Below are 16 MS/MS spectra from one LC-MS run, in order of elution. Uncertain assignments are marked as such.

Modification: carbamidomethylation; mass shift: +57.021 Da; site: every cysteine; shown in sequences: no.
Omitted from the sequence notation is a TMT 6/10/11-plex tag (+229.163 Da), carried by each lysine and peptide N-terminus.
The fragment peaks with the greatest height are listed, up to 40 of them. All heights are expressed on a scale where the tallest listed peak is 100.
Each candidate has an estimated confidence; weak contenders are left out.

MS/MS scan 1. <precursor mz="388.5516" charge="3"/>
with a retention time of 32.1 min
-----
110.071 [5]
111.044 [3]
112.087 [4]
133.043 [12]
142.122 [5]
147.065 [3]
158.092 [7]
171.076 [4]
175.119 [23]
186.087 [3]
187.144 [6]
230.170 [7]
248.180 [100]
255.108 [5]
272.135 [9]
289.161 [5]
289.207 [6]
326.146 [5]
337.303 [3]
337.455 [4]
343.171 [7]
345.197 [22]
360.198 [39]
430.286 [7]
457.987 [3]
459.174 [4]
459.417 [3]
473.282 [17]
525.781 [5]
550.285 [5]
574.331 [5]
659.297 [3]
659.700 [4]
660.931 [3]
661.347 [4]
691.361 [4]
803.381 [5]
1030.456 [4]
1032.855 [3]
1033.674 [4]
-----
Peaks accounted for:
| m/z | ion |
|---|---|
| 175.119 | y1 +R |
| 289.161 | y2 +N |
| 360.198 | y3 +A |
| 473.282 | y4 +I |
| 574.331 | y5 +T |
| 430.286 | b2 +IS |
| 691.361 | b4 +CT |
| 158.092 | y1-NH3 |
| 272.135 | y2-NH3 |
| 343.171 | y3-NH3 |
| 803.381 | y7-H2O |
| 112.087 | R-NH3 immonium |
| 133.043 | C(cam) immonium |
| 230.170 | whole tag |
Peptide: ISCTIANR
Match probability: 0.99

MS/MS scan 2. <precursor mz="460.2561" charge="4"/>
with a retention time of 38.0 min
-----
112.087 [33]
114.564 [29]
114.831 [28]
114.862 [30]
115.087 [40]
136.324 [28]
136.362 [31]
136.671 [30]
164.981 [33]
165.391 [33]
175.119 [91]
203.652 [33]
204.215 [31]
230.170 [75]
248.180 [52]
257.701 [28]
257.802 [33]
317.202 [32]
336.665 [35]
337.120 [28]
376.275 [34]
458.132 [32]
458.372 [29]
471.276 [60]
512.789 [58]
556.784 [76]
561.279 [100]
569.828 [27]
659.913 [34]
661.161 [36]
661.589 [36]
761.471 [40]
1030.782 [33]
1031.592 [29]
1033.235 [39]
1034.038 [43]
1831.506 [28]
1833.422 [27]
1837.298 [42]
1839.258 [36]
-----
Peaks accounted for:
| m/z | ion |
|---|---|
| 175.119 | y1 +R |
| 561.279 | y5 |
| 556.784 | y10++ |
| 317.202 | b1 +S |
| 471.276 | b3 +PG |
| 512.789 | b8++ |
| 112.087 | R-NH3 immonium |
| 230.170 | whole tag |
Peptide: SPGVRPSNPRPGTMR
Match probability: 0.90

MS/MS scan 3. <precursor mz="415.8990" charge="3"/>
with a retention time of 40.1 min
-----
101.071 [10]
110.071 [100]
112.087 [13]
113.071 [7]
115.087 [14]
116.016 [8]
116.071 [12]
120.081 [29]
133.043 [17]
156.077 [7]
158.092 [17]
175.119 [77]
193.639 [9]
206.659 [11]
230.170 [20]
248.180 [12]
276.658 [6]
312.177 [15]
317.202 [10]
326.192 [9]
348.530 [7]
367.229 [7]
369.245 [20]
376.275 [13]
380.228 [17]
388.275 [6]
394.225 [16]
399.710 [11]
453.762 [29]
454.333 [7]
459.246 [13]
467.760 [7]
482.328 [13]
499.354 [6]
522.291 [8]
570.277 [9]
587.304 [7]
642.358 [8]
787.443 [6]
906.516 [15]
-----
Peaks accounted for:
| m/z | ion |
|---|---|
| 175.119 | y1 +R |
| 312.177 | y2 +H |
| 459.246 | y3 +F |
| 587.304 | y4 +Q |
| 193.639 | b1++ +R |
| 499.354 | b2 +L |
| 787.443 | b4 +CQ |
| 394.225 | b4++ |
| 467.760 | b5++ +F |
| 158.092 | y1-NH3 |
| 570.277 | y4-NH3 |
| 482.328 | b2-NH3 |
| 642.358 | b3-NH3 |
| 101.071 | Q immonium |
| 110.071 | H immonium |
| 112.087 | R-NH3 immonium |
| 120.081 | F immonium |
| 133.043 | C(cam) immonium |
| 230.170 | whole tag |
Peptide: RLCQFHR
Match probability: 0.99

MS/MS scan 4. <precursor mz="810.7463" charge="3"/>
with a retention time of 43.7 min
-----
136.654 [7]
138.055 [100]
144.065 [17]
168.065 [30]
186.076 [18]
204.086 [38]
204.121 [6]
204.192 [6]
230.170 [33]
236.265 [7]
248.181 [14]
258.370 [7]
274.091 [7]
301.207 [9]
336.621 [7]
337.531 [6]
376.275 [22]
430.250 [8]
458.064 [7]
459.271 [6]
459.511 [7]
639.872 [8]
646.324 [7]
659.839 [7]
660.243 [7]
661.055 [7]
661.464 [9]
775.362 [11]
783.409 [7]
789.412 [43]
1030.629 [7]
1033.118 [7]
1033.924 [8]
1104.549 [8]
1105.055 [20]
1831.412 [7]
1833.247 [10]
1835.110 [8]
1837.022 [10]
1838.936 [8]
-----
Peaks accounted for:
| m/z | ion |
|---|---|
| 376.275 | y1 +K |
| 639.872 | y8++ |
| 301.207 | b1 +A |
| 430.250 | b2 +E |
| 646.324 | b4 +SE |
| 775.362 | b5 +E |
| 789.412 | p-CH4SO+++ |
| 230.170 | whole tag |
Peptide: AESEEM[Oxidation]ETSQAGSKDK
Match probability: 0.90

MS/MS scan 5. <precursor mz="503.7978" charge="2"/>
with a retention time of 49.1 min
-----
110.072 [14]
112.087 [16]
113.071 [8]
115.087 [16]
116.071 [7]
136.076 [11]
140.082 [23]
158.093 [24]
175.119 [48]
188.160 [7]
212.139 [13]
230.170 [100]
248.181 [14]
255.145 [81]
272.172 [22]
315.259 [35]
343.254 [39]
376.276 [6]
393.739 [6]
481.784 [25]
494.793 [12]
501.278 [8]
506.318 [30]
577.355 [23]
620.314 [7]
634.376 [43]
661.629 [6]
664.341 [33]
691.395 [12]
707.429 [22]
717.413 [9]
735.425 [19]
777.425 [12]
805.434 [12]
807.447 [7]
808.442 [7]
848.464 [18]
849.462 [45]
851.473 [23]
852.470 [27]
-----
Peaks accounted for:
| m/z | ion |
|---|---|
| 175.119 | y1 +R |
| 272.172 | y2 +P |
| 501.278 | y5 +AGT |
| 664.341 | y6 +Y |
| 343.254 | b1 +I |
| 506.318 | b2 +Y |
| 577.355 | b3 +A |
| 634.376 | b4 +G |
| 735.425 | b5 +T |
| 158.093 | y1-NH3 |
| 255.145 | y2-NH3 |
| 717.413 | b5-H2O |
| 315.259 | a1 |
| 707.429 | a5 |
| 494.793 | p-H2O++ |
| 112.087 | R-NH3 immonium |
| 136.076 | Y immonium |
| 230.170 | whole tag |
Peptide: IYAGTPR
Match probability: 0.99

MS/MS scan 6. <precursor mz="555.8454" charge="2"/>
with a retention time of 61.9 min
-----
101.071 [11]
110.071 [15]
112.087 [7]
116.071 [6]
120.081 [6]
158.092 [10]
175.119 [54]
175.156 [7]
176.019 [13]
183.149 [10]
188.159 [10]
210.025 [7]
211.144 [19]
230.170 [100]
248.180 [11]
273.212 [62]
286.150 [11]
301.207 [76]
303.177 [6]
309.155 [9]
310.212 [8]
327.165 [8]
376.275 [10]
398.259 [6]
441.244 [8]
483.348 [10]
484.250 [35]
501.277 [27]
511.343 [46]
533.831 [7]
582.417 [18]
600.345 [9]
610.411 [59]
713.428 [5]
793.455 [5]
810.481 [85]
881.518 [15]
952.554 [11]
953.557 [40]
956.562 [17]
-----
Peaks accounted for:
| m/z | ion |
|---|---|
| 175.119 | y1 +R |
| 303.177 | y2 +Q |
| 501.277 | y4 +PT |
| 600.345 | y5 +V |
| 713.428 | y6 +L |
| 810.481 | y7 +P |
| 301.207 | b1 +A |
| 398.259 | b2 +P |
| 511.343 | b3 +L |
| 610.411 | b4 +V |
| 158.092 | y1-NH3 |
| 286.150 | y2-NH3 |
| 484.250 | y4-NH3 |
| 793.455 | y7-NH3 |
| 273.212 | a1 |
| 483.348 | a3 |
| 582.417 | a4 |
| 183.149 | internal PL-CO |
| 211.144 | internal PL |
| 309.155 | internal PTQ-H2O |
| 310.212 | internal PLV |
| 327.165 | internal PTQ |
| 101.071 | Q immonium |
| 112.087 | R-NH3 immonium |
| 230.170 | whole tag |
Peptide: APLVPTQR
Match probability: 0.99

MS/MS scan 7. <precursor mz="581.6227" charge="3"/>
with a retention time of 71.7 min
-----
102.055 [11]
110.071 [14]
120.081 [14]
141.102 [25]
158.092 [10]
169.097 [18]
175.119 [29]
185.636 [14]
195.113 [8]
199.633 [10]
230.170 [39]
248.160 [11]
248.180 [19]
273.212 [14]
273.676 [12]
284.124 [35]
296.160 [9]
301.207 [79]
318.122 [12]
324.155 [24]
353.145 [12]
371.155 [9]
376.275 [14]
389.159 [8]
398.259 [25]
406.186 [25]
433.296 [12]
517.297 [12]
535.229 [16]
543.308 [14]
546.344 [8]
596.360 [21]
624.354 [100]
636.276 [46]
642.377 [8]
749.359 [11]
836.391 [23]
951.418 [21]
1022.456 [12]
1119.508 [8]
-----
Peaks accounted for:
| m/z | ion |
|---|---|
| 175.119 | y1 +R |
| 406.186 | y3 +AC |
| 535.229 | y4 +E |
| 636.276 | y5 +T |
| 749.359 | y6 +L |
| 836.391 | y7 +S |
| 951.418 | y8 +D |
| 1022.456 | y9 +A |
| 1119.508 | y10 +P |
| 301.207 | b1 +A |
| 398.259 | b2 +P |
| 624.354 | b4 +PE |
| 158.092 | y1-NH3 |
| 318.122 | y2-NH3 |
| 389.159 | y3-NH3 |
| 273.212 | a1 |
| 596.360 | a4 |
| 141.102 | internal PA-CO |
| 169.097 | internal PA |
| 195.113 | internal PP |
| 284.124 | internal PAD |
| 324.155 | internal PPE |
| 371.155 | internal PADS |
| 102.055 | E immonium |
| 230.170 | whole tag |
Peptide: APPEPADSLTEACR
Match probability: 0.99

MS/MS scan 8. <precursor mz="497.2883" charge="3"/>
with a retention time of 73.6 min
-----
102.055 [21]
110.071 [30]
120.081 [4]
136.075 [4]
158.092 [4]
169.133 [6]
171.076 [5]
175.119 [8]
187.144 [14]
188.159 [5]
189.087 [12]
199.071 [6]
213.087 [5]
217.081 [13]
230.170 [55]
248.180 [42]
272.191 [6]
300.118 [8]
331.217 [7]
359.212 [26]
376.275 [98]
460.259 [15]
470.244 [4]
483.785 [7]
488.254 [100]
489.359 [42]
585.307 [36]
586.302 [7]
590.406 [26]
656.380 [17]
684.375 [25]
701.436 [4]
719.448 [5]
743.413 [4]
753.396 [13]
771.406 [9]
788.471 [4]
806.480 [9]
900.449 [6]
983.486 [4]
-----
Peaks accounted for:
| m/z | ion |
|---|---|
| 376.275 | y1 +K |
| 489.359 | y2 +L |
| 590.406 | y3 +T |
| 719.448 | y4 +E |
| 806.480 | y5 +S |
| 359.212 | b1 +E |
| 488.254 | b2 +E |
| 585.307 | b3 +P |
| 684.375 | b4 +V |
| 771.406 | b5 +S |
| 900.449 | b6 +E |
| 701.436 | y4-H2O |
| 788.471 | y5-H2O |
| 470.244 | b2-H2O |
| 753.396 | b5-H2O |
| 983.486 | b7-H2O |
| 331.217 | a1 |
| 460.259 | a2 |
| 656.380 | a4 |
| 743.413 | a5 |
| 189.087 | internal SE-CO |
| 199.071 | internal SE-H2O |
| 217.081 | internal SE |
| 102.055 | E immonium |
| 230.170 | whole tag |
Peptide: EEPVSETLK
Match probability: 0.99

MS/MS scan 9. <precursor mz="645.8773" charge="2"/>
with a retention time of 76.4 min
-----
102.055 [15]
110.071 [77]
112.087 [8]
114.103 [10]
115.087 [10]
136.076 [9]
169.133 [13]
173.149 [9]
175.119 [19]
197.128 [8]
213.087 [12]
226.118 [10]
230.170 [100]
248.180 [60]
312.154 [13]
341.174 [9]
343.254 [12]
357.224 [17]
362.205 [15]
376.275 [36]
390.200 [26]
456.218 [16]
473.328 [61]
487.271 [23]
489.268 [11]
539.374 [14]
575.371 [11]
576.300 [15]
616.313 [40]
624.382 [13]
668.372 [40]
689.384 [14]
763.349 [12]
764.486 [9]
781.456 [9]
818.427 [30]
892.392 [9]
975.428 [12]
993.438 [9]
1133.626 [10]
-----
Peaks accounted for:
| m/z | ion |
|---|---|
| 376.275 | y1 +K |
| 473.328 | y2 +P |
| 390.200 | b1 +C |
| 489.268 | b2 +V |
| 576.300 | b3 +S |
| 689.384 | b4 +L |
| 818.427 | b5 +E |
| 362.205 | a1 |
| 102.055 | E immonium |
| 230.170 | whole tag |
Peptide: CVSLEPK
Match probability: 0.99

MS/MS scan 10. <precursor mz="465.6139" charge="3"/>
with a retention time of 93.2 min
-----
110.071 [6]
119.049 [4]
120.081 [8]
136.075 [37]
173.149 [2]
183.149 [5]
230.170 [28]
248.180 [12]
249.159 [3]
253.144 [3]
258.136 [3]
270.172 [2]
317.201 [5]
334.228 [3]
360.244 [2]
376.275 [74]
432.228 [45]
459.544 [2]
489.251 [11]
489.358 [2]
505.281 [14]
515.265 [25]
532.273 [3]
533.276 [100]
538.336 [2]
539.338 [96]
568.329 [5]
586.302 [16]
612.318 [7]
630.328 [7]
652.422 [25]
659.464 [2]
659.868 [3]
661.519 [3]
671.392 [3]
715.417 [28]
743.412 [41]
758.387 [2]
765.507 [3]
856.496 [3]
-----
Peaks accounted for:
| m/z | ion |
|---|---|
| 376.275 | y1 +K |
| 539.338 | y2 +Y |
| 270.172 | y2++ |
| 652.422 | y3 +I |
| 765.507 | y4 +L |
| 317.201 | b1 +S |
| 432.228 | b2 +D |
| 533.276 | b3 +T |
| 630.328 | b4 +P |
| 743.412 | b5 +L |
| 856.496 | b6 +I |
| 515.265 | b3-H2O |
| 612.318 | b4-H2O |
| 505.281 | a3 |
| 715.417 | a5 |
| 136.075 | Y immonium |
| 230.170 | whole tag |
Peptide: SDTPLIYK
Match probability: 0.99

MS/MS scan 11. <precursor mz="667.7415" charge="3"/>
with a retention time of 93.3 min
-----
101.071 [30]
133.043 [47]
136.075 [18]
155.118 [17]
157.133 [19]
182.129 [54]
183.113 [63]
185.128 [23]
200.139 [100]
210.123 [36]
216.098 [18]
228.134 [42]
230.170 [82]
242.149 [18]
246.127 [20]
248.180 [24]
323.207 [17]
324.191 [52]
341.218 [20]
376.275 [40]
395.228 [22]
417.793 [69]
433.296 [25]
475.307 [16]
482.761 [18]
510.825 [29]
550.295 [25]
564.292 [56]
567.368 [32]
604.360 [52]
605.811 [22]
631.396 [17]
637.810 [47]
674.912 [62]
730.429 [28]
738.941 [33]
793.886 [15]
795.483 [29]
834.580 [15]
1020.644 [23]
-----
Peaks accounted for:
| m/z | ion |
|---|---|
| 376.275 | y1 +K |
| 834.580 | y3 +TK |
| 417.793 | y3++ |
| 475.307 | y4++ +D |
| 101.071 | Q immonium |
| 230.170 | whole tag |
Peptide: FTVPHLQDTKK
Match probability: 0.90

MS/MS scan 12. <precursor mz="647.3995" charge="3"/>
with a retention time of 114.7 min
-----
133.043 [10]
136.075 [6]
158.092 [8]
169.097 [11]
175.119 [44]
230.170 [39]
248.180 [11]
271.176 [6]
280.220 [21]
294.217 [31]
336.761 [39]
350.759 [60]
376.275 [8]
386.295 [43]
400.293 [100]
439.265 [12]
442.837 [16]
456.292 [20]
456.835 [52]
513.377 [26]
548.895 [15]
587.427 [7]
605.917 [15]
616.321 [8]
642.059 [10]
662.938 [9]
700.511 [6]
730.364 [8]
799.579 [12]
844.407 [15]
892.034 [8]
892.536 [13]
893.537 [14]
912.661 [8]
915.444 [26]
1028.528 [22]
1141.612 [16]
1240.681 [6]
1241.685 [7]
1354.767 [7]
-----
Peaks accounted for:
| m/z | ion |
|---|---|
| 175.119 | y1 +R |
| 1141.612 | y10 |
| 700.511 | b2 +LK |
| 350.759 | b2++ |
| 799.579 | b3 +V |
| 400.293 | b3++ |
| 912.661 | b4 +L |
| 456.835 | b4++ |
| 513.377 | b5++ +I |
| 158.092 | y1-NH3 |
| 133.043 | C(cam) immonium |
| 230.170 | whole tag |
Peptide: LKVLIPLGPDCTR
Match probability: 0.80
Next best: KLVLIPLGPDCTR, 0.10

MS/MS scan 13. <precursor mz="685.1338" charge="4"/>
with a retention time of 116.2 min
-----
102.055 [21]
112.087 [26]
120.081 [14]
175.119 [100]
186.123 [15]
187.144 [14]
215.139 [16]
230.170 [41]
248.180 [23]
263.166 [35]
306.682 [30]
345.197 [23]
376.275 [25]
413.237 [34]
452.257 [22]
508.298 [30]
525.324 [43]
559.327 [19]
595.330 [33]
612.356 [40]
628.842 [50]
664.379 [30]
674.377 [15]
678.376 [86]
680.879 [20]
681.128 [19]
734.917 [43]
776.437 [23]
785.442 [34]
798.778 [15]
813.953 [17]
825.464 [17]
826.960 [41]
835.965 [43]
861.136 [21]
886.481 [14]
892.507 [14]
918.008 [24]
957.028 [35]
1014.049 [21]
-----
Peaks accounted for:
| m/z | ion |
|---|---|
| 175.119 | y1 +R |
| 525.324 | y4 +PPR |
| 263.166 | y4++ |
| 612.356 | y5 +S |
| 306.682 | y5++ |
| 825.464 | y7 +NV |
| 413.237 | y7++ |
| 918.008 | y17++ |
| 664.379 | y18+++ +R |
| 345.197 | b1 +D |
| 559.327 | b3 +TL |
| 452.257 | b6++ +TSR |
| 628.842 | b10++ |
| 678.376 | b11++ +V |
| 734.917 | b12++ +I |
| 785.442 | b13++ +T |
| 835.965 | b14++ +T |
| 892.507 | b15++ +L |
| 957.028 | b16++ +E |
| 1014.049 | b17++ +N |
| 508.298 | y4-NH3 |
| 595.330 | y5-NH3 |
| 886.481 | b6-NH3 |
| 776.437 | b13-H2O++ |
| 826.960 | b14-H2O++ |
| 680.879 | p-NH3++++ |
| 187.144 | internal TL-CO |
| 215.139 | internal TL |
| 102.055 | E immonium |
| 112.087 | R-NH3 immonium |
| 230.170 | whole tag |
| 681.128 | p-NH3++++ iso1 |
Peptide: DTLTSRPAQGVITTLENVSPPRR
Match probability: 0.99

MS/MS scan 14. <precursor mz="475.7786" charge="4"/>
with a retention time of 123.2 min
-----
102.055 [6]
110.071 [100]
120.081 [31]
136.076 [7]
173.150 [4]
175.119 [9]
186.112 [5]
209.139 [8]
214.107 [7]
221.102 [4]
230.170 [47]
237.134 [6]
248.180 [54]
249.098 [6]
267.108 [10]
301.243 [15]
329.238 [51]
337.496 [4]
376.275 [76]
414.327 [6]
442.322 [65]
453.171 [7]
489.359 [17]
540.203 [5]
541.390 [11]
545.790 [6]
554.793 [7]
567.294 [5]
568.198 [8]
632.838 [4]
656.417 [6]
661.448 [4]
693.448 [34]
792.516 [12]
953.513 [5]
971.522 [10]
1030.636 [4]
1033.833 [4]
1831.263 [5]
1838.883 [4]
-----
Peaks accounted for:
| m/z | ion |
|---|---|
| 376.275 | y1 +K |
| 489.359 | y2 +L |
| 693.448 | y4 +GF |
| 792.516 | y5 +V |
| 329.238 | b1 +V |
| 442.322 | b2 +L |
| 541.390 | b3 +V |
| 656.417 | b4 +D |
| 971.522 | b7 +GEE |
| 554.793 | b8++ +H |
| 632.838 | b10++ +VG |
| 953.513 | b7-H2O |
| 545.790 | b8-H2O++ |
| 301.243 | a1 |
| 414.327 | a2 |
| 209.139 | internal HV-CO |
| 237.134 | internal HV |
| 249.098 | internal EH-H2O |
| 267.108 | internal EH |
| 453.171 | internal GEEH |
| 102.055 | E immonium |
| 110.071 | H immonium |
| 120.081 | F immonium |
| 230.170 | whole tag |
Peptide: VLVDGEEHVGFLK
Match probability: 0.99

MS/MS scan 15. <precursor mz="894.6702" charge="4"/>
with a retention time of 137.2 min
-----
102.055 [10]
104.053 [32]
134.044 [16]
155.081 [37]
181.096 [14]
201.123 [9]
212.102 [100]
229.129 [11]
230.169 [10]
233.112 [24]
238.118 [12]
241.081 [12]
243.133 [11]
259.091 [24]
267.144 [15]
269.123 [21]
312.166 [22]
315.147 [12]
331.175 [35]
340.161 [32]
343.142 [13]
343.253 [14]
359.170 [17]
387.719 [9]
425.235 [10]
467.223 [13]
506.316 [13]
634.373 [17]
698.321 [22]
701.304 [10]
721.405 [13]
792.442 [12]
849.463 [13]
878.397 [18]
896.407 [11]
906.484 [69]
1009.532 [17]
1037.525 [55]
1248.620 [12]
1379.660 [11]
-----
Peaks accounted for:
| m/z | ion |
|---|---|
| 134.044 | y1 +D |
| 233.112 | y2 +V |
| 343.253 | b1 +L |
| 506.316 | b2 +Y |
| 634.373 | b3 +Q |
| 721.405 | b4 +S |
| 792.442 | b5 +A |
| 849.463 | b6 +G |
| 906.484 | b7 +G |
| 1037.525 | b8 +M |
| 1248.620 | b11 +PGG |
| 1379.660 | b12 +M |
| 1009.532 | a8 |
| 212.102 | internal PGG |
| 269.123 | internal PGGG |
| 340.161 | internal PGGGA |
| 343.142 | internal GGMP |
| 359.170 | internal PGGF |
| 467.223 | internal PPSGGA |
| 102.055 | E immonium |
| 104.053 | M immonium |
| 230.169 | whole tag |
Peptide: LYQSAGGMPGGMPGGFPGGGAPPSGGASSGPTIEEVD
Match probability: 0.90

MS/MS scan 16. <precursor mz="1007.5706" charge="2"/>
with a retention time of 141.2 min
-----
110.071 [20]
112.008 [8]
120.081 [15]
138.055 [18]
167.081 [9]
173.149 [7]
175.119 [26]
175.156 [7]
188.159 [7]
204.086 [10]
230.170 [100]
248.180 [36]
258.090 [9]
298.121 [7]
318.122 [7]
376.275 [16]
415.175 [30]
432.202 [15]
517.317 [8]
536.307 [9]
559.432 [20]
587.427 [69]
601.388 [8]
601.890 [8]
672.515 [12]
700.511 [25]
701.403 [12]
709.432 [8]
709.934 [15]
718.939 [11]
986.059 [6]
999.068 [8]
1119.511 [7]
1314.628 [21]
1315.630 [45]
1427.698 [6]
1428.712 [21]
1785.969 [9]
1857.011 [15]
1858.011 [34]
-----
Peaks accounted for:
| m/z | ion |
|---|---|
| 175.119 | y1 +R |
| 432.202 | y3 +PC |
| 1314.628 | y11 |
| 1427.698 | y12 +L |
| 587.427 | b1 +K |
| 700.511 | b2 +L |
| 601.388 | b7++ |
| 318.122 | y2-NH3 |
| 415.175 | y3-NH3 |
| 709.432 | b9-H2O++ |
| 559.432 | a1 |
| 672.515 | a2 |
| 120.081 | F immonium |
| 230.170 | whole tag |
| 601.890 | b7++ iso1 |
Peptide: KLPVGFTFSFPCR
Match probability: 0.90

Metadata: The biological material was derived from Mus musculus. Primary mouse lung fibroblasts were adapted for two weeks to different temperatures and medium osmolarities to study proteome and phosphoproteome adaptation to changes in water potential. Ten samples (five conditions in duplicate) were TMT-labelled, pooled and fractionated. Sample conditions: material: primary lung fibroblasts; tmt channels: control, hypoosmotic, hyperosmotic, low temperature, high temperature (duplicates) mixed in one run. Enzyme: trypsin. The instrument in this experiment was Q Exactive; ions were fragmented by HCD.